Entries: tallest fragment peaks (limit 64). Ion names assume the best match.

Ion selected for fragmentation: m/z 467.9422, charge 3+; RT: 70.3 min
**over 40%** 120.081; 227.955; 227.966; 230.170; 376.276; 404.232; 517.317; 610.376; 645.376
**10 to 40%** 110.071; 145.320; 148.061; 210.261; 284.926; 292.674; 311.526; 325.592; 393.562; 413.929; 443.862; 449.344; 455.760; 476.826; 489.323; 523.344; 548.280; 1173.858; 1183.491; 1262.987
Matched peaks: 376.276 = y1, 523.344 = y2, 610.376 = y3, 404.232 = b2, 517.317 = b3, 645.376 = b4, 489.323 = a3, 120.081 = imm. F, 230.170 = cleaved tag
Matches:
#1 (tmt)-SSIQFSFK(tmt) [0.99]
Modified residues: a TMT 6/10/11-plex tag on the N-terminus and a TMT 6/10/11-plex tag on K8; Molecular formula: C60[13C]8H106N12[15N]2O17; Monoisotopic mass: 1400.8069 Da; Matched intensity: 45%; Bond coverage: 6 of 7

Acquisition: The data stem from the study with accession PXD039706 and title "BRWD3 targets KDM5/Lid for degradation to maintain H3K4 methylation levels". Organism: Drosophila melanogaster. Enzymatic digestion was performed using trypsin. Recorded with HCD fragmentation (instrument: Orbitrap Fusion).